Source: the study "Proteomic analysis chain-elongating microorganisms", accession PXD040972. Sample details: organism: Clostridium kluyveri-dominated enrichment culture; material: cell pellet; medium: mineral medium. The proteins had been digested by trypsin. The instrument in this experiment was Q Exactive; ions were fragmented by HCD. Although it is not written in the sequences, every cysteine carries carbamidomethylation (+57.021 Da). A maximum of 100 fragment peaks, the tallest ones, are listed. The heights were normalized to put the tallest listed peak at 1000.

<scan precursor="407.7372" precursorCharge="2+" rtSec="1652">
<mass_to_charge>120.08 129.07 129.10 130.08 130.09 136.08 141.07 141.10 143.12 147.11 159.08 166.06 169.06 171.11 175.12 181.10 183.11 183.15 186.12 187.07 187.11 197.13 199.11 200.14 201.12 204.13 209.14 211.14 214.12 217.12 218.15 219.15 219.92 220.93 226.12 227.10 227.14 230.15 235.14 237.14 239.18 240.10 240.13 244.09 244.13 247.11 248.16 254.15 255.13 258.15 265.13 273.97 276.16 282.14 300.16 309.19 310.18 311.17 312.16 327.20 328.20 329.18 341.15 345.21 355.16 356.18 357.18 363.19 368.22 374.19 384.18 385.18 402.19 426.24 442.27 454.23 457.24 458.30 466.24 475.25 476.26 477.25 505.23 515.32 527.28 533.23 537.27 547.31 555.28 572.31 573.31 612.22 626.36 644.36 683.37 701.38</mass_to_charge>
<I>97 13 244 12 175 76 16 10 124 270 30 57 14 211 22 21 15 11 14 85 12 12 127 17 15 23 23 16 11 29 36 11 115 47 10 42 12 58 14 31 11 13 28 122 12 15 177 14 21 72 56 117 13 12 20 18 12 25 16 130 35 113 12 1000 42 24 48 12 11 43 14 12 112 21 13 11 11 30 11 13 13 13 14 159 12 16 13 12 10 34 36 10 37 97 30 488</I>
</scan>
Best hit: LGEGLPTK
Confidence in the match: confident, 99%
PTMs: none
Theoretical neutral mass: 813.4596 Da
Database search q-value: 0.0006
Observed mass: 813.460 Da
Identified fragments: 147.11: y1, 248.16: y2, 345.21: y3, 458.30: y4, 515.32: y5, 644.36: y6, 701.38: y7, 171.11: b2, 300.16: b3, 357.18: b4, 129.10: y1-18, 130.09: y1-17, 230.15: y2-18, 327.20: y3-18, 626.36: y6-18, 683.37: y7-18, 282.14: b3-18, 143.12: a2, 329.18: a4, 159.08: int GE-28, 169.06: int GE-18, 181.10: int PT-18, 183.15: int LP-28, 187.07: int GE, 199.11: int PT, 211.14: int LP, 244.09: int GEG